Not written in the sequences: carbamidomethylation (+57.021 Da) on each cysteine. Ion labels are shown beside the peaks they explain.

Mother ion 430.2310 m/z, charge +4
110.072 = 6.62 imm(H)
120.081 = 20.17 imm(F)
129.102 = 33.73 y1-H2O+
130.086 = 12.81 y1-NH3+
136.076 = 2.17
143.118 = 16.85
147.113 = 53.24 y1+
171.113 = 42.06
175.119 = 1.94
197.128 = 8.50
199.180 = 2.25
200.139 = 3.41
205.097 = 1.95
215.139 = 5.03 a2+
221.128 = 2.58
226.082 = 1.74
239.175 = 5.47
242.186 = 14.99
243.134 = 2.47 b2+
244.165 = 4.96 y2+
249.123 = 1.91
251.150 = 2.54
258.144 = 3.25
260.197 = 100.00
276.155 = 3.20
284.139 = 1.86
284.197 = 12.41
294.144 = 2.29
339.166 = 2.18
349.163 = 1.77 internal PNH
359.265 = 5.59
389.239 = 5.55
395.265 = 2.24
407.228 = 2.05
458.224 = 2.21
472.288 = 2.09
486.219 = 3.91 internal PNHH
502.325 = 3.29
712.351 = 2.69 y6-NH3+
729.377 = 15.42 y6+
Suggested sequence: ELLTQTFGVPNHHPK (90%)
Monoisotopic mass: 1716.8948 Da
Share of listed intensity explained: 39%
Bond coverage: 4 of 14
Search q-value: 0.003
Precursor neutral mass: 1716.895 Da

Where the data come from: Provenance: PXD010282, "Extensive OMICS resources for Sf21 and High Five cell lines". Species listed for the study: Spodoptera frugiperda and Trichoplusia ni. Recorded for this sample: strain: Sf21; material: cells; extract: tryptic peptides, high pH reversed-phase prefractionated; method: MaxQuant Andromeda peak list, HCD FTMS. The proteins had been digested by trypsin. Fragments with a clear isotope pattern were recalculated as singly charged ions.